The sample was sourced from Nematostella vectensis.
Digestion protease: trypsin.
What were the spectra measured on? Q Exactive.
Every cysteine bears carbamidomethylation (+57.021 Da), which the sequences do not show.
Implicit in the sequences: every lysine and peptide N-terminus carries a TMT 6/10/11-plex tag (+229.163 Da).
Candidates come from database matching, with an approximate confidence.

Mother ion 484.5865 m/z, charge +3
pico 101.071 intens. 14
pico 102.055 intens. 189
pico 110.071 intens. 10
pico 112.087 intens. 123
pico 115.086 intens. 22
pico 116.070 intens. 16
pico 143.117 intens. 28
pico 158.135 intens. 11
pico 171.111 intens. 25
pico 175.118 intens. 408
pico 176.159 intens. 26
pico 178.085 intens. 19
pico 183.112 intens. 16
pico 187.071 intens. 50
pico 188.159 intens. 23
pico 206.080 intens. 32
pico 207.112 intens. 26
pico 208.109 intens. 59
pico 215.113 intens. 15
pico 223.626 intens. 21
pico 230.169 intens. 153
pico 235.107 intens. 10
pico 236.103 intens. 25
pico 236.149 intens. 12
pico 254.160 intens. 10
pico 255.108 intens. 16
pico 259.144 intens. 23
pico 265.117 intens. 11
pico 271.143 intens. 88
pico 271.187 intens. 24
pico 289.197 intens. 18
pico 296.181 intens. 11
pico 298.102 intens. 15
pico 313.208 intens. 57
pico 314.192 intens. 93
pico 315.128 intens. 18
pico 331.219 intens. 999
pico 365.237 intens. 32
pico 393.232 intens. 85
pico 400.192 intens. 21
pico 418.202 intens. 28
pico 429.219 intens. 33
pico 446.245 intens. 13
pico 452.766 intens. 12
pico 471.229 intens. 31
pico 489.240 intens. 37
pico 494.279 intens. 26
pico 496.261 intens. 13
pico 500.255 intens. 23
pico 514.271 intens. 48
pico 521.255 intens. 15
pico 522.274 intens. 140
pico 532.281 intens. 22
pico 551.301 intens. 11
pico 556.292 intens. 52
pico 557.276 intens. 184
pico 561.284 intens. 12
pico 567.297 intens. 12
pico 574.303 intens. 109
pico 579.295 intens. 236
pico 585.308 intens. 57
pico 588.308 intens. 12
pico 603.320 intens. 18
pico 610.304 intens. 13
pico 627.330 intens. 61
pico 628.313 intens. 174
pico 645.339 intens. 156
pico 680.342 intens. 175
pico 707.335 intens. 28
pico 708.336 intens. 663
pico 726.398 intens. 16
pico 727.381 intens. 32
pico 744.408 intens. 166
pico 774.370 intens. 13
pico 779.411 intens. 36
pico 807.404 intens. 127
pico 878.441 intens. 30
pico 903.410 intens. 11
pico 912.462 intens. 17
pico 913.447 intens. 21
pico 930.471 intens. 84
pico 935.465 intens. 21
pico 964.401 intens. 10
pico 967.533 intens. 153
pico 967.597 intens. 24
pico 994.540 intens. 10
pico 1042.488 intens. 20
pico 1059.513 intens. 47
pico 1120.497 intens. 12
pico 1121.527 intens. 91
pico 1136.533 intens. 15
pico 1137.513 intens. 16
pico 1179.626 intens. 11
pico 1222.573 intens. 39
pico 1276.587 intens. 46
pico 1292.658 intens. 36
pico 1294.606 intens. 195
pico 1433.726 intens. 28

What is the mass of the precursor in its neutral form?
The m/z less the proton mass (1.00728), all multiplied by 3, is 1450.738 Da.

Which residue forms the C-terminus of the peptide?
R = arginine.

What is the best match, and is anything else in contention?
YEGEVAGADRR
Probability correct: 99%

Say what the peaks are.
  175.118 y1
  331.219 y2
  446.245 y3
  223.626 y3++
  259.144 y4++
  574.303 y5
  645.339 y6
  744.408 y7
  930.471 y9
  1059.513 y10
  393.232 b1
  522.274 b2
  579.295 b3
  708.336 b4
  807.404 b5
  878.441 b6
  935.465 b7
  1121.527 b9
  313.208 y2-H2O
  314.192 y2-NH3
  429.219 y3-NH3
  215.113 y3-NH3++
  500.255 y4-NH3
  556.292 y5-H2O
  557.276 y5-NH3
  627.330 y6-H2O
  628.313 y6-NH3
  726.398 y7-H2O
  727.381 y7-NH3
  912.462 y9-H2O
  913.447 y9-NH3
  1042.488 y10-NH3
  521.255 y10-H2O++
  561.284 b3-H2O
  365.237 a1
  494.279 a2
  551.301 a3
  680.342 a4
  779.411 a5
  143.117 internal VA-CO
  171.111 internal VA
  187.071 internal EG
  315.128 internal AGAD
  400.192 internal GADR
  102.055 immonium E
  112.087 immonium R-NH3
  230.169 whole tag

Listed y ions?
y1, y2, y3, y4, y5, y6, y7, y9 and y10.